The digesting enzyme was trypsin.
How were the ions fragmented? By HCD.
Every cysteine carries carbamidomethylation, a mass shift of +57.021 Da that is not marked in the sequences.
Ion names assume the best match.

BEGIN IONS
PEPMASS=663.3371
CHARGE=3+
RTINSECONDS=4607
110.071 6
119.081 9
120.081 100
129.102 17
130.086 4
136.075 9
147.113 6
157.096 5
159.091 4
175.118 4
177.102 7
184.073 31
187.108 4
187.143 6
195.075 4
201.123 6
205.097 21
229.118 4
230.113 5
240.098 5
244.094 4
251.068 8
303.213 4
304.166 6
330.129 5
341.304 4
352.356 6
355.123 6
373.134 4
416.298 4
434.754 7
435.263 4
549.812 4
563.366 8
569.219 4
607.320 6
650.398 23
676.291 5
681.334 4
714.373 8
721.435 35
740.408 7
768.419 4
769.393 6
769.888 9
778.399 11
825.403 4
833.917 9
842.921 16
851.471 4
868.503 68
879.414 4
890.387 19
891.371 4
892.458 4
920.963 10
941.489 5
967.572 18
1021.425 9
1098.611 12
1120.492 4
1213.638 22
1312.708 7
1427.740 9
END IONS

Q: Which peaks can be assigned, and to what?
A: imm(F) 120.081 | y7 868.503 | y6 721.435 | y5 650.398 | y10 1213.638 | b2 205.097 | b8 890.387 | y8 967.572 | y1-H2O 129.102 | y14++ 842.921 | y9 1098.611 | y13++ 778.399 | y16++ 920.963 | b9 1021.425 | y13-NH3++ 769.888 | y12 1427.740 | y14-H2O++ 833.917 | y4 563.366 | y12++ 714.373 | y11 1312.708 | a2 177.102 | y7++ 434.754 | y13-H2O++ 769.393 | internal VE-CO 201.123 | y1 147.113 | y10++ 607.320 | internal EQD-H2O 355.123 | b3 304.166 | b6 676.291 | internal GV 157.096 | internal DVD 330.129 | y7-NH3 851.471 | internal QD 244.094 | internal VE 229.118 | y1-NH3 130.086 | y15++ 892.458 | y3 416.298 | y9++ 549.812 | y2 303.213 | b10 1120.492 | internal EQD 373.134

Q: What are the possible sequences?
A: FGVEQDVDMVFASFIRK, 99%

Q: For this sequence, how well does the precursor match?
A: Using the theoretical m/z of 663.3364, one obtains an error of +1.1 ppm.

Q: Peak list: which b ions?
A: b2, b3, b6, b8, b9 and b10.